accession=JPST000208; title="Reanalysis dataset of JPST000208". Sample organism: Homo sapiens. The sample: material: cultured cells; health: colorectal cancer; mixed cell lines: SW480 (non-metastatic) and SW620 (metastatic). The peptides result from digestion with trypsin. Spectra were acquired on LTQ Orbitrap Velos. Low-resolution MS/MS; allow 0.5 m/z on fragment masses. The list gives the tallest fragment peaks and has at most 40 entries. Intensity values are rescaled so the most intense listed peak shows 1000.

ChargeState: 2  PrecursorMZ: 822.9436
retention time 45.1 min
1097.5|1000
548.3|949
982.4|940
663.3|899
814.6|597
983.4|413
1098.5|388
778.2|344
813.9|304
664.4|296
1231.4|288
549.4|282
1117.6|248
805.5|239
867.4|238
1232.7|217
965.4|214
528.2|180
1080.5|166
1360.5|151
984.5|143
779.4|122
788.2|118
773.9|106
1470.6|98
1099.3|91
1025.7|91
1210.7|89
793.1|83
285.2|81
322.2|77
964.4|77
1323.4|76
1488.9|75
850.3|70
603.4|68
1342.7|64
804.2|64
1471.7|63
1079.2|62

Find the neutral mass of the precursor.
1643.873 Da, where the mass equals 2 times (m/z − 1.00728).

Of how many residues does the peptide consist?
13 residues.

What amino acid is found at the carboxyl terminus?
R (arginine).

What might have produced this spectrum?
RKENPIEDDLIFR
P(correct): 0.99

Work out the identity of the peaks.
b2 285.2; y2 322.2; b4 528.2; y4 548.3; y4 isotope 549.4; y5 663.3; y5 isotope 664.4; y6 778.2; y6 isotope 779.4; precursor-H2O^2+ 813.9; precursor-NH3^2+ 814.6; b7-NH3 850.3; b7 867.4; b8-H2O 964.4; b8-NH3 965.4; b8 982.4; b8 isotope 983.4; b9-NH3 1080.5; b9 1097.5; b9 isotope 1098.5; y9 1117.6; b10 1210.7; y10 1231.4; b11 1323.4; y11-H2O 1342.7; y11 1360.5; b12 1470.6

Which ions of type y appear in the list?
y2, y4, y5, y6, y9, y10 and y11.